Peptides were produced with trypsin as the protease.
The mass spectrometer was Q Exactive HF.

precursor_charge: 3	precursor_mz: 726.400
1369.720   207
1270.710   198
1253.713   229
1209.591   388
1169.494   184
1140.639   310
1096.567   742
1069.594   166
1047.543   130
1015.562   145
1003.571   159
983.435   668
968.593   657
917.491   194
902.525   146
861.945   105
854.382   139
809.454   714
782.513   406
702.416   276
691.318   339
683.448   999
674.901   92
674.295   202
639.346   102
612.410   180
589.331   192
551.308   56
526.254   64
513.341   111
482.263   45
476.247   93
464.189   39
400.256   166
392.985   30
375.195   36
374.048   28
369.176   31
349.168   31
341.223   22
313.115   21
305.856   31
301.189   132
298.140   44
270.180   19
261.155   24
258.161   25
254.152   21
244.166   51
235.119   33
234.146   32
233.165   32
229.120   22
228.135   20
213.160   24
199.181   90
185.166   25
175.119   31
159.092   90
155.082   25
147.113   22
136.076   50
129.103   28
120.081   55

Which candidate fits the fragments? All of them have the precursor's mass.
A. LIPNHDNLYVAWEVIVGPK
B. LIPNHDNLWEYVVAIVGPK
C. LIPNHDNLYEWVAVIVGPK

It is C, LIPNHDNLYEWVAVIVGPK. b and y ions that find a matching peak: 7 for A, 8 for B and 11 for C.

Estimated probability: 99%
Peak annotations: y1-H2O at 129.103, imm(Y) at 136.076, y1 at 147.113, imm(W) at 159.092, a2 at 199.181, y2 at 244.166, int. VGP at 254.152, int. VAV at 270.180, y3 at 301.189, y4 at 400.256, int. PNHD at 464.189, y5 at 513.341, y6 at 612.410, y7 at 683.448, int. PNHDNL at 691.318, y8 at 782.513, y15-NH3++ at 861.945, b8 at 917.491, y9 at 968.593, b10 at 1209.591